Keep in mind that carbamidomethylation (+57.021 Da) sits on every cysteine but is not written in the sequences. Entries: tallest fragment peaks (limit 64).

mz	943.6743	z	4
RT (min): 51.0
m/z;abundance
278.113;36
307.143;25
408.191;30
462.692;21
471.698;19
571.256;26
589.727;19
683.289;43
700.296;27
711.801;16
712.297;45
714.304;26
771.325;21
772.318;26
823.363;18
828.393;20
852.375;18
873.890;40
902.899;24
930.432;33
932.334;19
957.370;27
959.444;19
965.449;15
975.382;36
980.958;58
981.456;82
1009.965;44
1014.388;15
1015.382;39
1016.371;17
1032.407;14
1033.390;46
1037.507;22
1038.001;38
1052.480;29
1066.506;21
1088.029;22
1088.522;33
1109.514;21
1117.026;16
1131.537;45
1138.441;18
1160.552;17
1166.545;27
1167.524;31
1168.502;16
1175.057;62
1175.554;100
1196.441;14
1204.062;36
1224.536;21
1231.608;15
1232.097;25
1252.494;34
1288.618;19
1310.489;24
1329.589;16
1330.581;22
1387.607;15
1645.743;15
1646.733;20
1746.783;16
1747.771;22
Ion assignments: -
Putative peptide: none found
Measured neutral mass: 3770.668 Da

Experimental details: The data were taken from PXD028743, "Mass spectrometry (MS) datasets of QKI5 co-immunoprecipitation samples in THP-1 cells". In terms of species, the sample is from Homo sapiens. The sample: strain: THP-1; material: nuclear lysate; treatment: anti-QKI5 immunoprecipitation. enzyme=trypsin. Mass spectrometer: Q Exactive. Fragmentation method: HCD.